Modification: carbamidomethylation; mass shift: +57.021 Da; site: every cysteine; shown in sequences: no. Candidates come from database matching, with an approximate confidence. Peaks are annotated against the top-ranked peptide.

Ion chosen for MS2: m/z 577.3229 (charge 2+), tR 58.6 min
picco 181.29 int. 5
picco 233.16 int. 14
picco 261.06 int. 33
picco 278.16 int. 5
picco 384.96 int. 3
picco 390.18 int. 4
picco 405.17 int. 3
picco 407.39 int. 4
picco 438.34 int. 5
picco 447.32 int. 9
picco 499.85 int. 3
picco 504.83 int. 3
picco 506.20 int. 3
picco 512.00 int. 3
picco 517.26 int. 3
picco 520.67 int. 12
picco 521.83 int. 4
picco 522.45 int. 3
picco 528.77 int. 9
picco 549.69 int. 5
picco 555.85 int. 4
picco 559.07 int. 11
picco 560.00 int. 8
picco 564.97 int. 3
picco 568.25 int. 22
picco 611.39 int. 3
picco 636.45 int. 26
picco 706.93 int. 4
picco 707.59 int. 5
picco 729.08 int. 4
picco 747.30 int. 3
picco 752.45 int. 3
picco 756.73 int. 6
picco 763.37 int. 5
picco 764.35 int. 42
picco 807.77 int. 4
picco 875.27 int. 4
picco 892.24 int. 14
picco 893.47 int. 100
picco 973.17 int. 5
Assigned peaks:
ion	m/z
y1	181.29
a2	233.16
b2	261.06
b3	390.18
y3	407.39
b4	447.32
y9++	520.67
y4	522.45
precursor-H2O++	568.25
y5	636.45
y6	707.59
b7	747.30
y7	764.35
y8	893.47
Likeliest peptide: IFEGANDILR[+6.0201]
How sure: 99%
PTMs: a heavy SILAC label on R10
Formula: C45[13C]6H82N14O16
Theoretical neutral mass: 1152.6235 Da
Mass error: +6.8 ppm
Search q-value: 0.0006
Source protein: Very long-chain specific acyl-CoA dehydrogenase, mitochondrial (Acadvl, P50544)
Organism: Mus musculus
Measured neutral mass: 1152.631 Da
Order taken from the database: none

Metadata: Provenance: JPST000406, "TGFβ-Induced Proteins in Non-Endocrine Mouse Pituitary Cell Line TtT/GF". Sample organism: Mus musculus. Sample details: strain: TtT/GF; material: cultured cells; silac mix: vehicle (light) and SB431542 TGFβ receptor I inhibitor (heavy); fraction: fraction 3. Protease: trypsin. Recorded on LTQ Orbitrap. Fragment m/z values are accurate only to about 0.5.